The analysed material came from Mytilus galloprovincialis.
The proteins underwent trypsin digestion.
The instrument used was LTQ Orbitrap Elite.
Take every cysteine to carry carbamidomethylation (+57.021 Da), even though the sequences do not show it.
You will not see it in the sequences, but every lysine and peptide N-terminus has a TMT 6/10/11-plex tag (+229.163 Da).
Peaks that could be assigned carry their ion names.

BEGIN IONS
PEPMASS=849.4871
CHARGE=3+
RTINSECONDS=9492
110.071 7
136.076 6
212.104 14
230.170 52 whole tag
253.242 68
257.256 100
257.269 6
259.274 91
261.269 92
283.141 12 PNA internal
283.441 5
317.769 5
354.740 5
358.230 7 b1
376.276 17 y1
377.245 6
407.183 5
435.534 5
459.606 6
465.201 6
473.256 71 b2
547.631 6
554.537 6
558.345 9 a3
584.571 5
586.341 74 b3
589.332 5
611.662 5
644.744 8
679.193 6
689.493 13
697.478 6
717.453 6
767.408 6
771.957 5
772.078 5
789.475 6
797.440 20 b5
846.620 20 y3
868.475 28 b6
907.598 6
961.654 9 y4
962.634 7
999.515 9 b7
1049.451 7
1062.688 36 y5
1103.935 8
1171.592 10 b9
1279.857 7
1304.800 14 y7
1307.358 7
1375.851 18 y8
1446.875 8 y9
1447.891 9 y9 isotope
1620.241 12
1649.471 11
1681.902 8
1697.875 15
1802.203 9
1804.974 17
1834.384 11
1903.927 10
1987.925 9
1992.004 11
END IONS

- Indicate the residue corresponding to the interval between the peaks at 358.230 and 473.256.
  The observed gap, 115.026, agrees with the residue mass of aspartate (D), 115.027.

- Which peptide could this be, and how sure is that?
  1. QDLPNAMTAAEITDKLK (secure, 99%)

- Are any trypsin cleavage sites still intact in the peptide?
  1 missed, following K15.